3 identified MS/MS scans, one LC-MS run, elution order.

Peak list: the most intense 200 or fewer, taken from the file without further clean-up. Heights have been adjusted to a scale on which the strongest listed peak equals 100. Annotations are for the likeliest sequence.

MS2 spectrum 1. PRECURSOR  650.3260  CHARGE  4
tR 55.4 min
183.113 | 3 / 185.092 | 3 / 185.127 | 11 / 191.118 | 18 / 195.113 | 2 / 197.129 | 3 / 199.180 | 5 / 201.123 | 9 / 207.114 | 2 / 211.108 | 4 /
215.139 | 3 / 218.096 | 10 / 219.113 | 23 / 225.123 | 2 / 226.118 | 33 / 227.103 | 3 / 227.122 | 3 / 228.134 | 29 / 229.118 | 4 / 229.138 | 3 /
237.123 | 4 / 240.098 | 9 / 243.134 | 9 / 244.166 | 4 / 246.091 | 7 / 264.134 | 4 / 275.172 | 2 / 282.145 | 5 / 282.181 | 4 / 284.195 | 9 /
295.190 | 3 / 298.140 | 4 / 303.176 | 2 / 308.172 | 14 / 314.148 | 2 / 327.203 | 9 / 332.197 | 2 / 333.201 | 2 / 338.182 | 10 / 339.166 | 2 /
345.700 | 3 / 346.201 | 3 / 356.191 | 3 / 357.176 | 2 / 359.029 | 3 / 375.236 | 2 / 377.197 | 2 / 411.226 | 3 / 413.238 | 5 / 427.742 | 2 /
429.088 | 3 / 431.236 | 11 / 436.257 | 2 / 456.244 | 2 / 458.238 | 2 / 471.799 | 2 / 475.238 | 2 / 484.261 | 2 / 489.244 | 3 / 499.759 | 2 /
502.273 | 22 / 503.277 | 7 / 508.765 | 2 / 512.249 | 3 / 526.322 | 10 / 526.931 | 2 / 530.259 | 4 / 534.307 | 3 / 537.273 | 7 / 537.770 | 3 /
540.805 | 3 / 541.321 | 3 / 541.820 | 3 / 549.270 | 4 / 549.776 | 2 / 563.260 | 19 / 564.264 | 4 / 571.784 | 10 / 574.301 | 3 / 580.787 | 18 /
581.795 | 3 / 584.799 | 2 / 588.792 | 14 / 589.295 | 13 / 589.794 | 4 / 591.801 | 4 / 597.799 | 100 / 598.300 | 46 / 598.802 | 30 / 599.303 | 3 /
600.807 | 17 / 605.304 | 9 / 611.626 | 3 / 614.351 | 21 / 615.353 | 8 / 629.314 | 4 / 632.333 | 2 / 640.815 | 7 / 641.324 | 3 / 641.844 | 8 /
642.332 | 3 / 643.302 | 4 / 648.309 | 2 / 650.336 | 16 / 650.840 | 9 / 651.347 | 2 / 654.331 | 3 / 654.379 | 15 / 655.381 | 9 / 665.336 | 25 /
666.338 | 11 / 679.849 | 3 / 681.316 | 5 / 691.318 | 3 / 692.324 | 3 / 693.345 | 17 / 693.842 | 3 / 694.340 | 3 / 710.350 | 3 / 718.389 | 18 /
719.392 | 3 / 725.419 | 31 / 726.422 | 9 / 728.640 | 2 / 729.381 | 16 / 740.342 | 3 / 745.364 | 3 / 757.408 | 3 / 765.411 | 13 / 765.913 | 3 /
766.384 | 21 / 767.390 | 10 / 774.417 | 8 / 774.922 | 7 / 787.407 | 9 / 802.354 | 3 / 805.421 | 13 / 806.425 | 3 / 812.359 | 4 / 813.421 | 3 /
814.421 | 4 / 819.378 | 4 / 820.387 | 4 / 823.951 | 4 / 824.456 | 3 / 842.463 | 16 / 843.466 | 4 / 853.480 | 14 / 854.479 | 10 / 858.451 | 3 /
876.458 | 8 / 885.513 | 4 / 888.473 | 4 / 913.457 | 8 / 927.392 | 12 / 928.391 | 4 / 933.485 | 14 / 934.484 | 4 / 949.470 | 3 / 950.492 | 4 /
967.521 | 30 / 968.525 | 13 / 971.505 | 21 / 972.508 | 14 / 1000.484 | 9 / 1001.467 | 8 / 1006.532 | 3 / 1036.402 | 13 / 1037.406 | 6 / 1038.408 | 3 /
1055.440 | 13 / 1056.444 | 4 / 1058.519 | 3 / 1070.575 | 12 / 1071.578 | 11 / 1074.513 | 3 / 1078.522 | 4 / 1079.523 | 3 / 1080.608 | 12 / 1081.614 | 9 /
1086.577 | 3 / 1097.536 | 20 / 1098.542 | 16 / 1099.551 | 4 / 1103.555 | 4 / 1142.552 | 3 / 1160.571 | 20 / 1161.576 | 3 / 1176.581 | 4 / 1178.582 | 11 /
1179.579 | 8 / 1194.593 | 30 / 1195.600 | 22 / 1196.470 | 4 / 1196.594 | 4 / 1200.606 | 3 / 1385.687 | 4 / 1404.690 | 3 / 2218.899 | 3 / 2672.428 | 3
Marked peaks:
| m/z | ion |
|---|---|
| 303.176 | y2 +QR |
| 431.236 | y3 +Q |
| 502.273 | y4 +A |
| 665.336 | y5 +Y |
| 766.384 | y6 +T |
| 913.457 | y7 +F |
| 1000.484 | y8 +S |
| 1097.536 | y9 +P |
| 549.270 | y9(2+) |
| 1194.593 | y10 +P |
| 597.799 | y10(2+) |
| 710.350 | y12(2+) +PQ |
| 308.172 | b3 +LGH |
| 605.304 | b6 +PEA |
| 718.389 | b7 +L |
| 805.421 | b8 +S |
| 876.458 | b9 +A |
| 933.485 | b10 +G |
| 1178.582 | b13 +TGS |
| 484.261 | y4-H2O |
| 648.309 | y5-NH3 |
| 1176.581 | y10-H2O |
| 588.792 | y10-H2O(2+) |
| 745.364 | y13-NH3(2+) |
| 787.407 | b8-H2O |
| 858.451 | b9-H2O |
| 458.238 | b10-H2O(2+) |
| 508.765 | b11-H2O(2+) |
| 537.273 | b12-H2O(2+) |
| 1160.571 | b13-H2O |
| 580.787 | b13-H2O(2+) |
| 629.314 | b14-H2O(2+) |
| 1385.687 | b15-H2O |
| 693.345 | b15-H2O(2+) |
| 264.134 | PPS-H2O internal |
| 282.145 | PPS internal |
| 298.140 | PEA internal |
| 411.226 | PEAL internal |
| 530.259 | PPSFT internal |
| 503.277 | y4 M+1 |
| 537.770 | b12-H2O(2+) M+1 |
| 549.776 | y9(2+) M+1 |
| 589.295 | y10-H2O(2+) M+1 |
| 589.794 | y10-H2O(2+) M+2 |
| 598.300 | y10(2+) M+1 |
| 598.802 | y10(2+) M+2 |
| 599.303 | y10(2+) M+3 |
| 666.338 | y5 M+1 |
| 693.842 | b15-H2O(2+) M+1 |
| 694.340 | b15-H2O(2+) M+2 |
| 719.392 | b7 M+1 |
| 767.390 | y6 M+1 |
| 806.425 | b8 M+1 |
| 934.484 | b10 M+1 |
| 1098.542 | y9 M+1 |
| 1099.551 | y9 M+2 |
| 1161.576 | b13-H2O M+1 |
| 1179.579 | b13 M+1 |
| 1195.600 | y10 M+1 |
| 1196.594 | y10 M+2 |
Rank 1: LGHPEALSAGTGSPQPPSFTYAQQR isolated at M+1
Estimated confidence: 90%
Other possibilities: nothing close

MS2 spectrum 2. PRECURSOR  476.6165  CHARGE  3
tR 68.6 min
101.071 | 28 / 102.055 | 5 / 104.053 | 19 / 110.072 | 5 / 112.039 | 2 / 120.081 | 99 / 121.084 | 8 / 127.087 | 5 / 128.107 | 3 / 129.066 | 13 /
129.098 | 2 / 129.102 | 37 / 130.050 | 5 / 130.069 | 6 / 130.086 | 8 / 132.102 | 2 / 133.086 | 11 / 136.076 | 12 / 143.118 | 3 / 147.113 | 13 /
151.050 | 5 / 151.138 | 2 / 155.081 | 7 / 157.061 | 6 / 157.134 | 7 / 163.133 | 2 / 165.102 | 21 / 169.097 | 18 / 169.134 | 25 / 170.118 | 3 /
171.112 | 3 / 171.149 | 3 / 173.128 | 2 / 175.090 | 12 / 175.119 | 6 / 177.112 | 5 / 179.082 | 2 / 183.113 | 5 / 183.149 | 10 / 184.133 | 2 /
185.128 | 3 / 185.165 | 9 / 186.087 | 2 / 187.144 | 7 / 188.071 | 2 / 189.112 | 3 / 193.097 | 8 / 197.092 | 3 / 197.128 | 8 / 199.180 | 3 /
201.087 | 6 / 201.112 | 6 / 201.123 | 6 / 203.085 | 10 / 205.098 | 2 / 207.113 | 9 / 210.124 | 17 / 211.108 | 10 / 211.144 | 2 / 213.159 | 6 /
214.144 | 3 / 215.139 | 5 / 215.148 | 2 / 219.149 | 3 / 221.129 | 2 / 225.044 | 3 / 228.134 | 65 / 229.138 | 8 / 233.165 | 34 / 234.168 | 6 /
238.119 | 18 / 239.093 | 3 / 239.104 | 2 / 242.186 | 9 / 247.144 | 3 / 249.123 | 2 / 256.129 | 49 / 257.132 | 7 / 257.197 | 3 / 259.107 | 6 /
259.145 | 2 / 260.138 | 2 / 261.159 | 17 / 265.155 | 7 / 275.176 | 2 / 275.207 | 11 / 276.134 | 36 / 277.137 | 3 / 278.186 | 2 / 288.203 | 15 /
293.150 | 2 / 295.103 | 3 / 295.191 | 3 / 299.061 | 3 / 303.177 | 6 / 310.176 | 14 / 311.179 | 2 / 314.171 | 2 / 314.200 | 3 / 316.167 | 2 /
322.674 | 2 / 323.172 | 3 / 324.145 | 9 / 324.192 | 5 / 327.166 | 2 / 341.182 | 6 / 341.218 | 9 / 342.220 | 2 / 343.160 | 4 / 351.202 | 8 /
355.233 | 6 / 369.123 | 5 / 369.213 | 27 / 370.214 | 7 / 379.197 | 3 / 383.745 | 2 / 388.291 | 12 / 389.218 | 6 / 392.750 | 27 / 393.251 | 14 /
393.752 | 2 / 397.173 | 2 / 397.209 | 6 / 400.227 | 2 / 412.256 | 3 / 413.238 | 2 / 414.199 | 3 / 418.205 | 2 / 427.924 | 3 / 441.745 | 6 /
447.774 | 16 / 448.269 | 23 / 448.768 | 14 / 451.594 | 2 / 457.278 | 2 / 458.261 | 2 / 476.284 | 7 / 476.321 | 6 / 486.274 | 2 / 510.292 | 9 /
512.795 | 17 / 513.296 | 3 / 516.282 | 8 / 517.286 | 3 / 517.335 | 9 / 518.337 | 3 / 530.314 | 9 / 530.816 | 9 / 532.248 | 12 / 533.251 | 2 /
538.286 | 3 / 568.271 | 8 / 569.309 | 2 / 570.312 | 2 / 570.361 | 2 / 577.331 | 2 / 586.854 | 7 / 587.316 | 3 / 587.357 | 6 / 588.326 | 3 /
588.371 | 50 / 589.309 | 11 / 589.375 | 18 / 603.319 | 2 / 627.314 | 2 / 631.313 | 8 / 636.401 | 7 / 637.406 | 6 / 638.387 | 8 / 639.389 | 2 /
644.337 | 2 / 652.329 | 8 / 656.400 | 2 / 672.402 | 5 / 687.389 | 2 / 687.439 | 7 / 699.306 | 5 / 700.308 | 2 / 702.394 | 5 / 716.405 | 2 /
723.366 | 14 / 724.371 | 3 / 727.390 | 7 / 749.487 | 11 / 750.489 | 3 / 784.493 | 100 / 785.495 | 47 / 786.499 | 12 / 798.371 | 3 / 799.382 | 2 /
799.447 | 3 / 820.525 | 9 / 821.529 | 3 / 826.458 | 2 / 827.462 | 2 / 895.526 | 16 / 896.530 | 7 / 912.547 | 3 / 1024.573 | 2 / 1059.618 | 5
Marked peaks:
| m/z | ion |
|---|---|
| 147.113 | y1 +K |
| 275.207 | y2 +K |
| 388.291 | y3 +L |
| 517.335 | y4 +E |
| 588.371 | y5 +A |
| 687.439 | y6 +V |
| 784.493 | y7 +P |
| 392.750 | y7(2+) |
| 912.547 | y8 +Q |
| 1059.618 | y9 +F |
| 530.314 | y9(2+) |
| 586.854 | y10(2+) +I |
| 157.061 | b1 +[Acetyl]-N |
| 256.129 | b2 +V |
| 369.213 | b3 +I |
| 516.282 | b4 +F |
| 644.337 | b5 +Q |
| 129.102 | y1-H2O |
| 130.086 | y1-NH3 |
| 257.197 | y2-H2O |
| 570.361 | y5-H2O |
| 383.745 | y7-H2O(2+) |
| 895.526 | y8-NH3 |
| 447.774 | y8-H2O(2+) |
| 448.269 | y8-NH3(2+) |
| 238.119 | b2-H2O |
| 239.104 | b2-NH3 |
| 351.202 | b3-H2O |
| 627.314 | b5-NH3 |
| 129.066 | a1 |
| 228.134 | a2 |
| 341.218 | a3 |
| 143.118 | VA-CO internal |
| 169.134 | PV-CO internal |
| 171.112 | VA internal |
| 185.165 | VI-CO internal |
| 197.128 | PV internal |
| 201.087 | AE internal |
| 213.159 | VI internal |
| 233.165 | IF-CO internal |
| 242.186 | LK internal |
| 261.159 | IF internal |
| 276.134 | FQ internal |
| 314.171 | AEL internal |
| 389.218 | IFQ internal |
| 397.209 | PVAE internal |
| 413.238 | VAEL internal |
| 486.274 | IFQP internal |
| 510.292 | PVAEL internal |
| 638.387 | PVAELK internal |
| 101.071 | immonium Q |
| 102.055 | immonium E |
| 120.081 | immonium F |
| 121.084 | immonium F M+1 |
| 229.138 | a2 M+1 |
| 234.168 | IF-CO internal M+1 |
| 257.132 | b2 M+1 |
| 277.137 | FQ internal M+1 |
| 342.220 | a3 M+1 |
| 370.214 | b3 M+1 |
| 393.251 | y7(2+) M+1 |
| 393.752 | y7(2+) M+2 |
| 448.768 | y8-NH3(2+) M+1 |
| 517.286 | b4 M+1 |
| 518.337 | y4 M+1 |
| 530.816 | y9(2+) M+1 |
| 587.357 | y10(2+) M+1 |
| 589.375 | y5 M+1 |
| 639.389 | PVAELK internal M+1 |
| 785.495 | y7 M+1 |
| 786.499 | y7 M+2 |
| 896.530 | y8-NH3 M+1 |
Rank 1: [Acetyl]-NVIFQPVAELKK
Estimated confidence: 99%
Other possibilities: nothing close

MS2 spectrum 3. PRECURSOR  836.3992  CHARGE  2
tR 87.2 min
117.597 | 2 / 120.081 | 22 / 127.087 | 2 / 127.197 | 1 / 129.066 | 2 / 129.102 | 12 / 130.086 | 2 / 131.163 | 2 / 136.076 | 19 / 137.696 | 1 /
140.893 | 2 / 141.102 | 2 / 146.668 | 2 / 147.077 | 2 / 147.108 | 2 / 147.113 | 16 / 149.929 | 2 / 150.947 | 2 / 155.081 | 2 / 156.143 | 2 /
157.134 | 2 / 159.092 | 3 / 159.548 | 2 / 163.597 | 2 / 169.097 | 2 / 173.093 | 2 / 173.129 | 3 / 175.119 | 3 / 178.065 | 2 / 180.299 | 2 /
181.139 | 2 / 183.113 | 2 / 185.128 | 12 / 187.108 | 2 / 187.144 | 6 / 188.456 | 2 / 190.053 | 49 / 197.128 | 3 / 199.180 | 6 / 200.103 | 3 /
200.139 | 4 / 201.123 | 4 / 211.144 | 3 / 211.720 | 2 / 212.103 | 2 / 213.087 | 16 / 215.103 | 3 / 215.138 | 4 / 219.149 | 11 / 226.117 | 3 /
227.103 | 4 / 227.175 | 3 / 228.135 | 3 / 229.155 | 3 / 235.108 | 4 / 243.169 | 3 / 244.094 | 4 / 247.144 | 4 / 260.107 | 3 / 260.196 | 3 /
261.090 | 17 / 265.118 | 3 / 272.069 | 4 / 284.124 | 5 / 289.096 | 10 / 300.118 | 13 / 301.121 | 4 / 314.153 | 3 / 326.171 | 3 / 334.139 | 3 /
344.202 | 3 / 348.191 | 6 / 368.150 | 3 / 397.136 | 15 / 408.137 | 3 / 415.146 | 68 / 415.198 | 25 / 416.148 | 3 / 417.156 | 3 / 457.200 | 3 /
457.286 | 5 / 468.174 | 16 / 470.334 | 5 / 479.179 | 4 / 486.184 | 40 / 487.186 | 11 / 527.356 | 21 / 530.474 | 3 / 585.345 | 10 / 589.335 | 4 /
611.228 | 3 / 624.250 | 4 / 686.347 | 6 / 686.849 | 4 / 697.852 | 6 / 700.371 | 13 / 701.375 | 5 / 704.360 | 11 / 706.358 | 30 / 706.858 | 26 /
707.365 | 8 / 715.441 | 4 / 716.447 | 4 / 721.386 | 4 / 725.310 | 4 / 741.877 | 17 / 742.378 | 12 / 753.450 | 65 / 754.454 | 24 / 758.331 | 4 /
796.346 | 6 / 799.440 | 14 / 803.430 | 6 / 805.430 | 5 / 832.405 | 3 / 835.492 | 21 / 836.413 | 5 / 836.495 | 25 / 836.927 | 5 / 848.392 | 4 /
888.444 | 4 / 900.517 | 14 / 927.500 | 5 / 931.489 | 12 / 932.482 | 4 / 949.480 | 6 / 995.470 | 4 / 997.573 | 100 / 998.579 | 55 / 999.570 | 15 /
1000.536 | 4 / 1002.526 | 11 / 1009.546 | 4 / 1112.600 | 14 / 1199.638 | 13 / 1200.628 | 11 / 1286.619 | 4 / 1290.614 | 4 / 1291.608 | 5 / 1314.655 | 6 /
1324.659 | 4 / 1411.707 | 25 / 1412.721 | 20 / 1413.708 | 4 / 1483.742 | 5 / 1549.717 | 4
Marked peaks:
| m/z | ion |
|---|---|
| 147.113 | y1 +K |
| 260.196 | y2 +L |
| 470.334 | y4 +PL |
| 527.356 | y5 +G |
| 753.450 | y7 +PE |
| 900.517 | y8 +F |
| 997.573 | y9 +P |
| 1112.600 | y10 +D |
| 1199.638 | y11 +S |
| 1314.655 | y12 +D |
| 1411.707 | y13 +P |
| 706.358 | y13(2+) |
| 741.877 | y14(2+) +A |
| 190.053 | b1 +[Acetyl]-M[Oxidation] |
| 261.090 | b2 +A |
| 129.102 | y1-H2O |
| 130.086 | y1-NH3 |
| 243.169 | y2-NH3 |
| 697.852 | y13-NH3(2+) |
| 611.228 | b6-CH4SO |
| 127.087 | GP-CO internal |
| 141.102 | AP-CO internal |
| 155.081 | GP internal |
| 169.097 | AP internal |
| 199.180 | LL-CO internal |
| 211.144 | PL internal |
| 213.087 | PD internal |
| 227.103 | PE internal |
| 227.175 | LL internal |
| 284.124 | APD internal |
| 300.118 | PDS internal |
| 415.146 | PDSD internal |
| 120.081 | immonium F |
| 301.121 | PDS internal M+1 |
| 416.148 | PDSD internal M+1 |
| 706.858 | y13(2+) M+1 |
| 707.365 | y13(2+) M+2 |
| 742.378 | y14(2+) M+1 |
| 754.454 | y7 M+1 |
| 998.579 | y9 M+1 |
| 1412.721 | y13 M+1 |
Rank 1: [Acetyl]-M[Oxidation]APDSDPFPEGPLLK
Estimated confidence: 99%
Other possibilities: nothing close

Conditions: The biological material was derived from Homo sapiens. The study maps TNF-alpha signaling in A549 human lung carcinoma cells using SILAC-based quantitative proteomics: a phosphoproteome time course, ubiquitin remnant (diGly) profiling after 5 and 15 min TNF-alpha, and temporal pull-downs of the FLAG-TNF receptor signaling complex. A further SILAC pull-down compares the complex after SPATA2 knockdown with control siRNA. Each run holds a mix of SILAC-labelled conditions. Proteins were digested with trypsin. Frag. method: HCD.